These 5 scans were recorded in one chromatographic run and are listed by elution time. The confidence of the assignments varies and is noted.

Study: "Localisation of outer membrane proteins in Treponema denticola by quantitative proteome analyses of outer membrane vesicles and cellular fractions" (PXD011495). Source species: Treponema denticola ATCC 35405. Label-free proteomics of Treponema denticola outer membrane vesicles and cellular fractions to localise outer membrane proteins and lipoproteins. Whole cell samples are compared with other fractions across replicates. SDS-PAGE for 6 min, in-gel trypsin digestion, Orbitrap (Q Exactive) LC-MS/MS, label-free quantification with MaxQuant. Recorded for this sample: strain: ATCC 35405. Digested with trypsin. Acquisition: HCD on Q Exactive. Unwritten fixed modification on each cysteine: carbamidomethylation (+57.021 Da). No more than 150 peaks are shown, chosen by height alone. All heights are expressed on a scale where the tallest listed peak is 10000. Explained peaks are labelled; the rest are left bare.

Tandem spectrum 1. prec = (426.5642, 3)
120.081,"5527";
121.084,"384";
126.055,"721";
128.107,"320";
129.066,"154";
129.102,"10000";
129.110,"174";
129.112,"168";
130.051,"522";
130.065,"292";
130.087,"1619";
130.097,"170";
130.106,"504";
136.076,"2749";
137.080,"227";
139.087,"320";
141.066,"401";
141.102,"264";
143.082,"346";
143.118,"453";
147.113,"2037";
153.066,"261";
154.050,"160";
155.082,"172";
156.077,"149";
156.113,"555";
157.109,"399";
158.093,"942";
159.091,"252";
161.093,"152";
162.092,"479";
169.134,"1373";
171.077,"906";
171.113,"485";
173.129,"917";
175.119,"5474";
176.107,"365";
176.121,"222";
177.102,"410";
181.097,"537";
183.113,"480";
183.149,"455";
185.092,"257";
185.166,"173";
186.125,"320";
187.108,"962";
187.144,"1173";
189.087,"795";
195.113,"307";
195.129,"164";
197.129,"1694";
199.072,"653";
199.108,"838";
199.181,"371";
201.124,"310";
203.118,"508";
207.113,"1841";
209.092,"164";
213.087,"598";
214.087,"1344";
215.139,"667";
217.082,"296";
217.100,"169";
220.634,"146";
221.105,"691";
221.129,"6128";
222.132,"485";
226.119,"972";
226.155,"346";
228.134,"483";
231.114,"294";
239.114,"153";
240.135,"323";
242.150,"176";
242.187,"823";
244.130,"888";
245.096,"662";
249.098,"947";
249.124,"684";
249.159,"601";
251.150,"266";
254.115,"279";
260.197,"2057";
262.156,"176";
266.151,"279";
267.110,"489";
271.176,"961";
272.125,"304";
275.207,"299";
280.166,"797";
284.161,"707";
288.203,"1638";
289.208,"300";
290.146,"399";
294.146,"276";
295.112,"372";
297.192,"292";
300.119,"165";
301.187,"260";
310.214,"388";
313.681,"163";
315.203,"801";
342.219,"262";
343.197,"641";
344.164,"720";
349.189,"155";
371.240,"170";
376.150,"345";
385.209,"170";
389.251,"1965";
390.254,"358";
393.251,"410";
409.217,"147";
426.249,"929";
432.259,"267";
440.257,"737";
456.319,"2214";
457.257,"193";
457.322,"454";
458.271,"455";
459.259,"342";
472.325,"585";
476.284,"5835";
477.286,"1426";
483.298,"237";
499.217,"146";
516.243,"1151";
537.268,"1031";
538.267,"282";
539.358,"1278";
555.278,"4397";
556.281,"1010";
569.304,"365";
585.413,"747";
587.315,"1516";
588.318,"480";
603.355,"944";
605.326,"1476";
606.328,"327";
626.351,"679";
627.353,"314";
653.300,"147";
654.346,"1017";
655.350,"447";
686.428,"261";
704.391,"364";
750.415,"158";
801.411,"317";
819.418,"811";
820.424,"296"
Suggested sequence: none found

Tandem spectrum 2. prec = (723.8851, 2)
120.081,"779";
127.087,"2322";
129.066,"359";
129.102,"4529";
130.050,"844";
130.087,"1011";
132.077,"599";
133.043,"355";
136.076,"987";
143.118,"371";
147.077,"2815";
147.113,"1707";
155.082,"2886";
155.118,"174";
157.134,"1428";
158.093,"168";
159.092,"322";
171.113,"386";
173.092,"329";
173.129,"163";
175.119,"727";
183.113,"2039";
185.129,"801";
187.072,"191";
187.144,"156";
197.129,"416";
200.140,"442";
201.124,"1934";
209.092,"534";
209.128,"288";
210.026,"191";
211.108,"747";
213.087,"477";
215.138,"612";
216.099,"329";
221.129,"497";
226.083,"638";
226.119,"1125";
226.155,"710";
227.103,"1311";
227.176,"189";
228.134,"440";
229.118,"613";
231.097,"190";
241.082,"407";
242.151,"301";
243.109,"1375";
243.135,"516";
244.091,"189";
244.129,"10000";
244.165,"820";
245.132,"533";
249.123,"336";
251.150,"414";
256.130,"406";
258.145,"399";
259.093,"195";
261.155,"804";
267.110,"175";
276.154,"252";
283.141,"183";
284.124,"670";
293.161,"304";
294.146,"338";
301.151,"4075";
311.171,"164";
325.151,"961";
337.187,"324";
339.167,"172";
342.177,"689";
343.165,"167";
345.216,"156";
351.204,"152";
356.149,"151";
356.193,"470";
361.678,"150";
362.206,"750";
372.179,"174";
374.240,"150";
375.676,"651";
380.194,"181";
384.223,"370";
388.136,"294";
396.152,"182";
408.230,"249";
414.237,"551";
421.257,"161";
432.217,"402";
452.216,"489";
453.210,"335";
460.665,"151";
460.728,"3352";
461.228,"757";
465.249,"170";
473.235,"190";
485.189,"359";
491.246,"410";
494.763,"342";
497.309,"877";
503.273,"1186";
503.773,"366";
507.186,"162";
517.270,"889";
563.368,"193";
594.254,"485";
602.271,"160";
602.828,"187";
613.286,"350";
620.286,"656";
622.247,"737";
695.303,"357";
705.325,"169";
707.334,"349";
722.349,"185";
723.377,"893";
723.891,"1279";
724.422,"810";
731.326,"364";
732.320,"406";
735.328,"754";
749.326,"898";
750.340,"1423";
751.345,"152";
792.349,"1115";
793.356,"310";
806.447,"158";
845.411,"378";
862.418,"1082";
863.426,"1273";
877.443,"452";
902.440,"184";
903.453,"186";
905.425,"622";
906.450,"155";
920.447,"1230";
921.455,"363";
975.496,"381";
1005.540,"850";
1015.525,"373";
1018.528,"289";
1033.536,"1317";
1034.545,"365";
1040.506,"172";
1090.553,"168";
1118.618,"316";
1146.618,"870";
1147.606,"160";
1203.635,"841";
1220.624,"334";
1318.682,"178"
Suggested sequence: no peptide assigned

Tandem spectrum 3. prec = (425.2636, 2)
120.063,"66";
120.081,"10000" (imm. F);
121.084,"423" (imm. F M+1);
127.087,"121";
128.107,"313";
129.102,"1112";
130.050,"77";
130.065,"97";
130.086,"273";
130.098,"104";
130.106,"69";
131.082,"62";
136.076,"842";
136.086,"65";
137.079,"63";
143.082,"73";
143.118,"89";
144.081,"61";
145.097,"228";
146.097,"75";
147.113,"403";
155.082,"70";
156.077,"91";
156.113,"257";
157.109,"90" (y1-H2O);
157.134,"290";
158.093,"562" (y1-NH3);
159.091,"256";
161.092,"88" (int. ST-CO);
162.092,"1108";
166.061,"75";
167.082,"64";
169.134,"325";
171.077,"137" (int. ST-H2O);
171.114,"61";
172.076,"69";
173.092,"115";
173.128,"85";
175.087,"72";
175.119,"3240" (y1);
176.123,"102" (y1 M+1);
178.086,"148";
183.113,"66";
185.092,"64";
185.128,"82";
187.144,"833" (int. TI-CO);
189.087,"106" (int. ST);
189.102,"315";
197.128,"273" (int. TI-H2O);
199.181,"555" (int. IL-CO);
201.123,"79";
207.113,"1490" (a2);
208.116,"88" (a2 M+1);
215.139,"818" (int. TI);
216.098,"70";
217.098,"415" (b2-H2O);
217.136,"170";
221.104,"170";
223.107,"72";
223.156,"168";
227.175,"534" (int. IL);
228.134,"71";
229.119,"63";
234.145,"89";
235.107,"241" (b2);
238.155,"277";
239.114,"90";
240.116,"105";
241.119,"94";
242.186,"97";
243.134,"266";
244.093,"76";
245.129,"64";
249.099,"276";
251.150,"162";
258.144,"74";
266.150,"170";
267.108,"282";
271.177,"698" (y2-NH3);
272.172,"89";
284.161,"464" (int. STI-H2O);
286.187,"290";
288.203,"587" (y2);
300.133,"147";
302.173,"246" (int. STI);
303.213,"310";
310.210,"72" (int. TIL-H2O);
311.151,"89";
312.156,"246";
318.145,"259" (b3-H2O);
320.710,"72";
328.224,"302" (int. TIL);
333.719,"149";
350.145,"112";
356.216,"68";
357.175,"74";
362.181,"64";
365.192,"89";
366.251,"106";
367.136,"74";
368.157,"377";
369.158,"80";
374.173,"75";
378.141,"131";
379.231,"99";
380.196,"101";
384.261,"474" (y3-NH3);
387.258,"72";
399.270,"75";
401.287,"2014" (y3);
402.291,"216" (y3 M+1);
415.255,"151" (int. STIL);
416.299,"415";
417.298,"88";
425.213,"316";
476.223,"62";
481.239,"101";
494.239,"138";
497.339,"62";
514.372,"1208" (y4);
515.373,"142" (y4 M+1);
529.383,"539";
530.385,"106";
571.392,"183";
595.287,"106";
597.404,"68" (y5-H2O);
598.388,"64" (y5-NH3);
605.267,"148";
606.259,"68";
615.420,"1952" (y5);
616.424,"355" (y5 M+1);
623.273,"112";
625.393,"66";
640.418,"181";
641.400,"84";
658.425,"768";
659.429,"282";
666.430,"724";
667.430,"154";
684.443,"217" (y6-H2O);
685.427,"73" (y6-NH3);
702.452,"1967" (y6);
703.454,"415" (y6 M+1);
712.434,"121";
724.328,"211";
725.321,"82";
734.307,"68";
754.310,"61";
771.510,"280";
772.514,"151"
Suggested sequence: FSTILLR
ID confidence: firm
Bonds covered: 6 of 6
Residues whose order the peaks leave open: none

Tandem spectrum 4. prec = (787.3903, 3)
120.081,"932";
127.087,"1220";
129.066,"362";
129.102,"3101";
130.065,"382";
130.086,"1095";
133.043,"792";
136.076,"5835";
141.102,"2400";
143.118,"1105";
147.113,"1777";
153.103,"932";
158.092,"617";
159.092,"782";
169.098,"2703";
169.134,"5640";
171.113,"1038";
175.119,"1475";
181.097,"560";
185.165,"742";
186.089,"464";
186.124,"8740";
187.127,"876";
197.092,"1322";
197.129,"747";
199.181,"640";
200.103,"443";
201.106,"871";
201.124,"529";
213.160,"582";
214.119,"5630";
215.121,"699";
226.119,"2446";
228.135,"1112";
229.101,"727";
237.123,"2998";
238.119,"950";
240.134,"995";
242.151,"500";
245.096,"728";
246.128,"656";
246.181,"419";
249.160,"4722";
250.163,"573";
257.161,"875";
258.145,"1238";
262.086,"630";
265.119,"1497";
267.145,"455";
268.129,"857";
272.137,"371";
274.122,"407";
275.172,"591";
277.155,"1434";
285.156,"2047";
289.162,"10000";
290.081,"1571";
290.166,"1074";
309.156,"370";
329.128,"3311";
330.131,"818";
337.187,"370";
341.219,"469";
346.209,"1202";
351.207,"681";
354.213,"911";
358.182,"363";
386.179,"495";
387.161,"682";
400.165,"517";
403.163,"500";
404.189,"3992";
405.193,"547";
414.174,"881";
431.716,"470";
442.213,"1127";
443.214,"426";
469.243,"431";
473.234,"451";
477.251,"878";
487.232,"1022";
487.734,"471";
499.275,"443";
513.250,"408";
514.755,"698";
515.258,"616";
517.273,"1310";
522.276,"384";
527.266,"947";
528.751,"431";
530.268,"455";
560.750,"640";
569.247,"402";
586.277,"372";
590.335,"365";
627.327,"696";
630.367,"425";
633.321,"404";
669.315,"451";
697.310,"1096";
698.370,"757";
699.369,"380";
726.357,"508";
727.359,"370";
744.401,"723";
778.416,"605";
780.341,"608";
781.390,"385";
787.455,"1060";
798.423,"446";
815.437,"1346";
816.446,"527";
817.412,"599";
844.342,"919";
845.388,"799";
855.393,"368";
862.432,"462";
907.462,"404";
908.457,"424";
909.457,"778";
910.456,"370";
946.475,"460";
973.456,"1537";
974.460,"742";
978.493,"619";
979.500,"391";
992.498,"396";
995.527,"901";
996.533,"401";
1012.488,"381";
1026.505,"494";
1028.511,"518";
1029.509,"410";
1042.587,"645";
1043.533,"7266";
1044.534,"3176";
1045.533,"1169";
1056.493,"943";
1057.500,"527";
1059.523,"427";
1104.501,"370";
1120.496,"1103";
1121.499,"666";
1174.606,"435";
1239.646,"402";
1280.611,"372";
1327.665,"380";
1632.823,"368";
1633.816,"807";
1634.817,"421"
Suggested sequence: no peptide assigned

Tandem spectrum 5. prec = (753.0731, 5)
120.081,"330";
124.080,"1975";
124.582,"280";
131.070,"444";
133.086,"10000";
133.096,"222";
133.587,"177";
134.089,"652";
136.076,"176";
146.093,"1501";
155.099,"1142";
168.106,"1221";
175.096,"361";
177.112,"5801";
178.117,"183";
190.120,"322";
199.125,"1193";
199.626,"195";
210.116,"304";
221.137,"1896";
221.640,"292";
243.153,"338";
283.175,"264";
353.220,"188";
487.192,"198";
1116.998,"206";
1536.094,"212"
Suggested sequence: none found